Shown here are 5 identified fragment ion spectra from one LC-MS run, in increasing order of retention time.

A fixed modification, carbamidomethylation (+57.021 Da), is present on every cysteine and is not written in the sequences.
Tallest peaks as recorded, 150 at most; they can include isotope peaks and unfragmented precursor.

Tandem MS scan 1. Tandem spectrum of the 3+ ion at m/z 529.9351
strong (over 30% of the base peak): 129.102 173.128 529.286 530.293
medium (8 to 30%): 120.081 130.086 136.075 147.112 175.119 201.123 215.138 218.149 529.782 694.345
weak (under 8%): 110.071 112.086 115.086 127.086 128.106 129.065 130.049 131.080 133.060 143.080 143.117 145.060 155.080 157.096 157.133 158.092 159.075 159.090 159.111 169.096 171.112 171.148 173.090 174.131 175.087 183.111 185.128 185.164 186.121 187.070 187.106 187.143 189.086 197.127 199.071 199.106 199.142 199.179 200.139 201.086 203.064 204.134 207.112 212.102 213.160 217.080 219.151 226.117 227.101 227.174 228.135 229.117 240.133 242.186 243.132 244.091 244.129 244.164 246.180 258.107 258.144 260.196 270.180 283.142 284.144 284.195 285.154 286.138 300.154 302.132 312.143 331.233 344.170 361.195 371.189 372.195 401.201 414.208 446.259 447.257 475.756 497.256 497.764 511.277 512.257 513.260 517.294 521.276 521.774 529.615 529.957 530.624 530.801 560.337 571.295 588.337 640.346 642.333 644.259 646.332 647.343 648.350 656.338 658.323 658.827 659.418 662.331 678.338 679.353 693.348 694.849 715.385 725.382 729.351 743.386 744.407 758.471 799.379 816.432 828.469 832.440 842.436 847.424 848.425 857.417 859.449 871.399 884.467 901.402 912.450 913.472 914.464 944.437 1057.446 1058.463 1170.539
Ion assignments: 147.11 y1 +K; 218.15 y2 +A; 331.23 y3 +L; 446.26 y4 +D; 517.29 y5 +A; 588.34 y6 +A; 859.45 y9 +DGV; 658.83 y13(2+); 694.35 y14(2+) +A; 201.12 b2 +SL; 729.35 b7; 901.40 b9 +DG; 129.10 y1-18; 130.09 y1-17; 200.14 y2-18; 183.11 b2-18; 173.13 a2; 244.16 a3; 228.14 int(GVA); 258.11 int(AAD); 300.15 int(ADL); 371.19 int(AADL); 414.21 int(AARN(+0.98)); 112.09 imm. R-17; 174.13 a2 isotope; 219.15 y2 isotope; 694.85 y14(2+) isotope
Putative peptide: SLAARN(+0.98)DDGVAADLAK, highly likely
Cleavages seen: 10 of 15

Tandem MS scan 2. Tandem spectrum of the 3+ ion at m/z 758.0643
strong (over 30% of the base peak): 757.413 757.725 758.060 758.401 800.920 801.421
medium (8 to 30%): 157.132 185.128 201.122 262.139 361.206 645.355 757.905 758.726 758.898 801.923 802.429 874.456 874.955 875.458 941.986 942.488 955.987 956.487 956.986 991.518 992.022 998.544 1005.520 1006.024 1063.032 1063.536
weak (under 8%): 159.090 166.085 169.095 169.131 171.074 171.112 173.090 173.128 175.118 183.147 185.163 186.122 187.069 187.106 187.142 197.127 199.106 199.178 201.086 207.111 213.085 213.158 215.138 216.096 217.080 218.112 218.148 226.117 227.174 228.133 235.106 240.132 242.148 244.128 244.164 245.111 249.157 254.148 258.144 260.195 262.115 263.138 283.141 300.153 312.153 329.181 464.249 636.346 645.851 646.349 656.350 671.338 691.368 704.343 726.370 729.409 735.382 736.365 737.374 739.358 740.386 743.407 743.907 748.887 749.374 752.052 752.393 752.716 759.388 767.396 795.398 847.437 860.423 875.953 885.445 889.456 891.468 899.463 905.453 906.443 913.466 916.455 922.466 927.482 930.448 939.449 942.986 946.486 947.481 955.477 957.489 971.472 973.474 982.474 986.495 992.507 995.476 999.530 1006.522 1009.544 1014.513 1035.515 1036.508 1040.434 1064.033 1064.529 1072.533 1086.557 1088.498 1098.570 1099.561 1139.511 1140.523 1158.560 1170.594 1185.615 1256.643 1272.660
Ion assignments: 262.14 y2 +DK; 361.21 y3 +V; 671.34 y5 +FY; 982.47 y8 +PVD; 201.09 b2 +AE; 645.36 b12(2+); 743.41 b14(2+) +PV; 800.92 b15(2+) +D; 874.46 b16(2+) +F; 955.99 b17(2+) +Y; 1005.52 b18(2+) +V; 1063.03 b19(2+) +D; 244.13 y2-18; 245.11 y2-17; 1272.66 b12-17; 636.35 b12-18(2+); 173.09 a2; 752.05 parent-17(3+); 757.73 parent(3+); 242.15 int(IAG); 312.15 int(PVD); 645.85 b12(2+) isotope; 646.35 b12(2+) 2nd isotope; 743.91 b14(2+) isotope; 752.39 parent-17(3+) isotope; 758.06 parent(3+) isotope; 758.40 parent(3+) 2nd isotope; 801.42 b15(2+) isotope; 801.92 b15(2+) 2nd isotope; 802.43 b15(2+) 3rd isotope; 874.96 b16(2+) isotope; 875.46 b16(2+) 2nd isotope; 875.95 b16(2+) 3rd isotope; 956.49 b17(2+) isotope; 956.99 b17(2+) 2nd isotope; 957.49 b17(2+) 3rd isotope; 1006.02 b18(2+) isotope; 1006.52 b18(2+) 2nd isotope; 1063.54 b19(2+) isotope; 1064.03 b19(2+) 2nd isotope; 1064.53 b19(2+) 3rd isotope
Putative peptide: AEITRRIAGYASPVDFYVDK via the M+1 peak, highly likely
Cleavages seen: 8 of 19

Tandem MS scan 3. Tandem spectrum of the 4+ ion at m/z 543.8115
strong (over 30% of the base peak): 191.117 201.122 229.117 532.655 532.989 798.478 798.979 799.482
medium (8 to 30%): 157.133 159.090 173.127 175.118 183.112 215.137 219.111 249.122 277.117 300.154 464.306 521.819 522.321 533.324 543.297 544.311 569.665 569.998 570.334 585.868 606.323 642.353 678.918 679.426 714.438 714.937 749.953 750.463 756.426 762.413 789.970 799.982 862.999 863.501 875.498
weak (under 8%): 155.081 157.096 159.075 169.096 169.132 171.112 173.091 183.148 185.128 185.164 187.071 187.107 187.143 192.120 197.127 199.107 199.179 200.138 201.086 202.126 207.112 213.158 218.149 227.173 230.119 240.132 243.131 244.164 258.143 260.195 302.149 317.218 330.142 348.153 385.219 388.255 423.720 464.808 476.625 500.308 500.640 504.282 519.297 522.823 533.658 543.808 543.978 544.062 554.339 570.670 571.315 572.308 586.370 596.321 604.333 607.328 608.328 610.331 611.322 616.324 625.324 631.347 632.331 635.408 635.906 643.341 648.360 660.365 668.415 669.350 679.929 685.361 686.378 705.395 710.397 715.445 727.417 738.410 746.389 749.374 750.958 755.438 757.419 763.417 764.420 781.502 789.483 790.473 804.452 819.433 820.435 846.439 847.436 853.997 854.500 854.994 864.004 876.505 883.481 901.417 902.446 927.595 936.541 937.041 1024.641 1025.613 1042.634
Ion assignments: 175.12 y1 +R; 927.60 y8; 464.31 y8(2+); 1042.63 y9 +D; 521.82 y9(2+); 585.87 y10(2+) +K; 635.41 y11(2+) +V; 678.92 y12(2+) +S; 714.44 y13(2+) +A; 476.63 y13(3+); 749.95 y14(2+) +A; 500.31 y14(3+); 798.48 y15(2+) +P; 532.66 y15(3+); 863.00 y16(2+) +E; 936.54 y17(2+) +F; 229.12 b2 +VE; 300.15 b3 +A; 1025.61 y9-17; 789.48 y15-18(2+); 789.97 y15-17(2+); 854.00 y16-18(2+); 201.12 a2; 157.13 int(IA-28); 159.08 int(AS); 169.10 int(PA); 173.09 int(EA-28); 185.13 int(IA); 185.16 int(IV-28); 187.11 int(SV); 191.12 int(AF-28); 201.09 int(EA); 213.16 int(IV); 219.11 int(AF); 240.13 int(PAA); 249.12 int(FE-28); 258.14 int(ASV); 277.12 int(FE); 330.14 int(EAF-18); 348.15 int(EAF); 385.22 int(DRI); 192.12 int(AF-28) isotope; 202.13 a2 isotope; 230.12 b2 isotope; 464.81 y8(2+) isotope; 500.64 y14(3+) isotope; 522.32 y9(2+) isotope; 522.82 y9(2+) 2nd isotope; 532.99 y15(3+) isotope; 533.32 y15(3+) 2nd isotope; 533.66 y15(3+) 3rd isotope; 586.37 y10(2+) isotope; 635.91 y11(2+) isotope; 714.94 y13(2+) isotope; 715.45 y13(2+) 2nd isotope; 790.47 y15-17(2+) isotope; 798.98 y15(2+) isotope; 799.48 y15(2+) 2nd isotope; 799.98 y15(2+) 3rd isotope; 854.50 y16-18(2+) isotope; 854.99 y16-18(2+) 2nd isotope; 863.50 y16(2+) isotope; 864.00 y16(2+) 2nd isotope; 937.04 y17(2+) isotope
Putative peptide: VEAFEPAASVKDRIALSIVR via the M+1 peak, almost certain
Cleavages seen: 12 of 19

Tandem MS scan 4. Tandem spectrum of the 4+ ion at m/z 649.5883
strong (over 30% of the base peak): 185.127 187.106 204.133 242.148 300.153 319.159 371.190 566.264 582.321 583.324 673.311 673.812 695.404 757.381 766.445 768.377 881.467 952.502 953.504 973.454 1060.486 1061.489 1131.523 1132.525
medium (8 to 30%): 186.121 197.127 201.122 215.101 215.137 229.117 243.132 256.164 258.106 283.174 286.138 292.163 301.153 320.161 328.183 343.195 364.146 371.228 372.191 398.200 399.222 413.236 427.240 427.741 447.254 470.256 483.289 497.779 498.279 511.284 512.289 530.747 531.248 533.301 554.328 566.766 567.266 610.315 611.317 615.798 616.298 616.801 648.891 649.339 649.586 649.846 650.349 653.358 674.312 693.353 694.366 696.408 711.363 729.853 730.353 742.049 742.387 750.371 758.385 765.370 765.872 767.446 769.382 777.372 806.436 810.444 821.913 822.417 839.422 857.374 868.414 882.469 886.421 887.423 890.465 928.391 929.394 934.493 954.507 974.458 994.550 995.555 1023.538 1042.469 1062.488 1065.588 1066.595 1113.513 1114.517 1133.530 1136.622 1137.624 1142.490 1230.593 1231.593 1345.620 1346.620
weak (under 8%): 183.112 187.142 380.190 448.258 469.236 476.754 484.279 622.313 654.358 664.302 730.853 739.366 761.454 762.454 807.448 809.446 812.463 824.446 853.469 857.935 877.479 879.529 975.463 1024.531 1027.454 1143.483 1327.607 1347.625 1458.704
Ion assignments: 204.13 y2 +GK; 319.16 y3 +D; 447.25 y4 +K; 610.32 y5 +Y; 757.38 y6 +F; 886.42 y7 +E; 973.45 y8 +S; 1060.49 y9 +S; 530.75 y9(2+); 1131.52 y10 +A; 566.26 y10(2+); 1230.59 y11 +V; 615.80 y11(2+); 1345.62 y12 +D; 673.31 y12(2+); 1458.70 y13 +L; 729.85 y13(2+); 765.37 y14(2+) +A; 821.91 y15(2+) +L; 742.05 y21(3+); 242.15 b3 +AGL; 371.19 b4 +E; 653.36 b7 +PGK; 768.38 b8 +D; 881.47 b9 +I; 952.50 b10 +A; 476.75 b10(2+); 1065.59 b11 +L; 533.30 b11(2+); 1136.62 b12 +A; 186.12 y2-18; 187.11 y2-17; 739.37 y6-18; 868.41 y7-18; 1042.47 y9-18; 1113.51 y10-18; 1327.61 y12-18; 664.30 y12-18(2+); 750.37 b8-18; 934.49 b10-18; 343.20 a4; 853.47 a9; 185.13 int(IA); 201.12 int(DI-28); 215.10 int(DV); 215.14 int(LE-28); 229.12 int(DI); 243.13 int(LE); 256.16 int(ALA); 283.17 int(PGK); 286.14 int(DVA); 292.16 int(YK); 300.15 int(GLE); 328.18 int(LDV); 364.15 int(SEF); 398.20 int(PGKD); 399.22 int(ALDV); 413.24 int(DIAL); 511.28 int(PGKDI); 582.32 int(PGKDIA); 320.16 y3 isotope; 372.19 b4 isotope; 448.26 y4 isotope; 512.29 int(PGKDI) isotope; 531.25 y9(2+) isotope; 566.77 y10(2+) isotope; 567.27 y10(2+) 2nd isotope; 583.32 int(PGKDIA) isotope; 611.32 y5 isotope; 616.30 y11(2+) isotope; 616.80 y11(2+) 2nd isotope; 654.36 b7 isotope; 673.81 y12(2+) isotope; 674.31 y12(2+) 2nd isotope; 730.35 y13(2+) isotope; 730.85 y13(2+) 2nd isotope; 742.39 y21(3+) isotope; 758.39 y6 isotope; 765.87 y14(2+) isotope; 769.38 b8 isotope; 822.42 y15(2+) isotope; 882.47 b9 isotope; 887.42 y7 isotope; 953.50 b10 isotope; 954.51 b10 2nd isotope; 974.46 y8 isotope; 975.46 y8 2nd isotope; 1061.49 y9 isotope; 1062.49 y9 2nd isotope; 1066.60 b11 isotope; 1114.52 y10-18 isotope; 1132.53 y10 isotope; 1133.53 y10 2nd isotope; 1137.62 b12 isotope; 1231.59 y11 isotope; 1346.62 y12 isotope; 1347.63 y12 2nd isotope
Putative peptide: AGLEPGKDIALALDVASSEFYKDGK via the M+1 peak, almost certain
Cleavages seen: 19 of 24

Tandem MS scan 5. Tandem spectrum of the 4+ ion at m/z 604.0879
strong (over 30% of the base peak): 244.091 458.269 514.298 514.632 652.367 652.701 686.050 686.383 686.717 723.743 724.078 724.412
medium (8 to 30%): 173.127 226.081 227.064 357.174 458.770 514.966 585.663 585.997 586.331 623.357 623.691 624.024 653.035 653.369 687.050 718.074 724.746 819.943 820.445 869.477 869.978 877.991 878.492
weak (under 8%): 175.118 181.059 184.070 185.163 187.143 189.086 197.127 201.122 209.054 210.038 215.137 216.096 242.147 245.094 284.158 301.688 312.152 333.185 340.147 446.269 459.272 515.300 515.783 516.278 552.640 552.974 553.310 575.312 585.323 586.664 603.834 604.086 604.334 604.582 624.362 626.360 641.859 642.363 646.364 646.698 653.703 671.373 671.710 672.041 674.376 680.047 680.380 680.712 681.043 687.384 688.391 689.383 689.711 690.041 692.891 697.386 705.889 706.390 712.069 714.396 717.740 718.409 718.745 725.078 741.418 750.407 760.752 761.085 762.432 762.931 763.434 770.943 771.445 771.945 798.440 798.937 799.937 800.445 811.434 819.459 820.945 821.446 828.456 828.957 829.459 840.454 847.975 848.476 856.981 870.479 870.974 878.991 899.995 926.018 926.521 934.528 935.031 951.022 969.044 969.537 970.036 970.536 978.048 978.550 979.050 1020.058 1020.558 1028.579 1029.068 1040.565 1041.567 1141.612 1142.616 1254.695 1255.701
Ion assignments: 175.12 y1 +R; 333.19 y3 +AS; 446.27 y4 +L; 301.69 y5(2+) +R; 458.27 y8(2+) +LAE; 515.78 y9(2+) +D; 714.40 y12(2+) +QIR; 770.94 y13(2+) +I; 514.30 y13(3+); 828.46 y14(2+) +D; 552.64 y14(3+); 877.99 y15(2+) +V; 585.66 y15(3+); 934.53 y16(2+) +I; 623.36 y16(3+); 978.05 y17(2+) +S; 652.37 y17(3+); 1028.58 y18(2+) +T; 686.05 y18(3+); 723.74 y19(3+) +L; 244.09 b2 +DQ; 357.17 b3 +L; 1040.57 b18(2+); 585.32 y10-17(2+); 641.86 y11-17(2+); 705.89 y12-17(2+); 762.43 y13-17(2+); 819.46 y14-18(2+); 819.94 y14-17(2+); 869.48 y15-17(2+); 926.02 y16-17(2+); 969.04 y17-18(2+); 969.54 y17-17(2+); 1020.06 y18-17(2+); 226.08 b2-18; 227.06 b2-17; 340.15 b3-17; 216.10 a2; 603.83 parent(4+); 173.13 int(SI-28); 187.14 int(LT-28); 189.09 int(TS); 197.13 int(LT-18); 201.12 int(SI); 215.14 int(LT); 242.15 int(QL); 245.09 b2 isotope; 458.77 y8(2+) isotope; 459.27 y8(2+) 2nd isotope; 514.63 y13(3+) isotope; 514.97 y13(3+) 2nd isotope; 515.30 y13(3+) 3rd isotope; 552.97 y14(3+) isotope; 553.31 y14(3+) 2nd isotope; 586.00 y15(3+) isotope; 586.33 y15(3+) 2nd isotope; 586.66 y15(3+) 3rd isotope; 604.09 parent(4+) isotope; 604.33 parent(4+) 2nd isotope; 604.58 parent(4+) 3rd isotope; 623.69 y16(3+) isotope; 624.02 y16(3+) 2nd isotope; 624.36 y16(3+) 3rd isotope; 642.36 y11-17(2+) isotope; 652.70 y17(3+) isotope; 653.04 y17(3+) 2nd isotope; 653.37 y17(3+) 3rd isotope; 686.38 y18(3+) isotope; 686.72 y18(3+) 2nd isotope; 687.05 y18(3+) 3rd isotope; 706.39 y12-17(2+) isotope; 724.08 y19(3+) isotope; 724.41 y19(3+) 2nd isotope; 724.75 y19(3+) 3rd isotope; 762.93 y13-17(2+) isotope; 763.43 y13-17(2+) 2nd isotope; 771.45 y13(2+) isotope; 771.95 y13(2+) 2nd isotope; 820.45 y14-17(2+) isotope; 820.95 y14-17(2+) 2nd isotope; 821.45 y14-17(2+) 3rd isotope; 828.96 y14(2+) isotope; 829.46 y14(2+) 2nd isotope; 869.98 y15-17(2+) isotope; 870.48 y15-17(2+) 2nd isotope; 870.97 y15-17(2+) 3rd isotope; 878.49 y15(2+) isotope; 878.99 y15(2+) 2nd isotope; 926.52 y16-17(2+) isotope; 935.03 y16(2+) isotope; 970.04 y17-17(2+) isotope; 970.54 y17-17(2+) 2nd isotope; 978.55 y17(2+) isotope; 979.05 y17(2+) 2nd isotope; 1020.56 y18-17(2+) isotope
Putative peptide: DQLTSIVDIQIRDLAERLASR via the M+1 peak, almost certain
Cleavages seen: 14 of 20

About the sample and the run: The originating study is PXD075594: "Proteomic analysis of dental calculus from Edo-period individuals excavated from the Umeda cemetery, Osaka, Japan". Calculus (<10 mg) decalcified with EDTA (Tryps-IN protocol); EDTA supernatant and washed pellet fractions digested with trypsin and Lys-C, C18 StageTip cleanup; LC-MS/MS on Orbitrap Q Exactive Plus. Sample conditions: organism: Homo sapiens; material: dental calculus (archaeological). For digestion, trypsin was used. Instrument used: Q Exactive Plus. Fragmentation used: HCD.